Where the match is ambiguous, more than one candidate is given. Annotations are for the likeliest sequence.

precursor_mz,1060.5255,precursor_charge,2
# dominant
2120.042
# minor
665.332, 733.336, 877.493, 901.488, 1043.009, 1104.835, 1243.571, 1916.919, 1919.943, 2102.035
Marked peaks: 2120.042: p; 1916.919: b17; 733.336: y7; 877.493: b8; 1243.571: y11; 665.332: b6
Leading candidate: AQQISHLVIMHEEGEVDGK (confidence 60%); other (confidence 40%)

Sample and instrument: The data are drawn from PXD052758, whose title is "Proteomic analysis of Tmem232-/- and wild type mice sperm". This sample is of Mus musculus origin. Sample conditions: material: sperm from caudal epididymis; time: 8 weeks old; multiplexed genotypes: Tmem232 knockout and wild type. Enzymatic digestion was performed using trypsin. These spectra were measured on timsTOF Pro. These are deconvoluted peaks, so an ion of higher charge, the precursor included, can appear at its 1+ m/z.